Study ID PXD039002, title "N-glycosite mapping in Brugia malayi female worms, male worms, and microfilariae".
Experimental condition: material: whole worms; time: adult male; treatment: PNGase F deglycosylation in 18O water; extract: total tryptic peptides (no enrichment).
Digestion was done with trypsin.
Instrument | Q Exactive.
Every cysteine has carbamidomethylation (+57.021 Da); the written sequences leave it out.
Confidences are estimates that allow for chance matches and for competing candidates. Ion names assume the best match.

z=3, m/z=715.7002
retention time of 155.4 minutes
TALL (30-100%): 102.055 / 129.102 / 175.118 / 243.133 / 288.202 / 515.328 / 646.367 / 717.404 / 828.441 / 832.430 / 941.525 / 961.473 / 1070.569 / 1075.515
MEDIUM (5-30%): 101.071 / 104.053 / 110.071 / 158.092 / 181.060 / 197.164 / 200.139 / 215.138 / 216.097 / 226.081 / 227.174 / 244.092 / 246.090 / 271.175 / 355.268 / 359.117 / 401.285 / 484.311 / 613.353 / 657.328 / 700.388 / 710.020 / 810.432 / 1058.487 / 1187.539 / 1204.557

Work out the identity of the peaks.
imm. Q	101.071
imm. E	102.055
imm. M	104.053
y1-NH3	158.092
y1	175.118
internal-LE-CO	215.138
internal-SQ	216.097
internal-EN-H2O	226.081
internal-LL	227.174
internal-LE	243.133
internal-EN	244.092
internal-MN	246.090
y2-NH3	271.175
y2	288.202
b3	355.268
internal-NED	359.117
y3	401.285
b4	484.311
y4	515.328
b5	613.353
y5	646.367
b11²⁺	657.328
b6	700.388
parent-NH3³⁺	710.020
y6	717.404
b7-H2O	810.432
b7	828.441
y7	832.430
b8	941.525
y8	961.473
y9-NH3	1058.487
b9	1070.569
y9	1075.515
y10-NH3	1187.539
y10	1204.557

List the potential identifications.
KLLEESQLENEDAMNILR
Match confidence: very high, 99%

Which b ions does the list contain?
b3, b4, b5, b6, b7, b8, b9 and b11.

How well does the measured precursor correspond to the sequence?
Referenced to the computed m/z of 715.7001, the error is +0.2 ppm.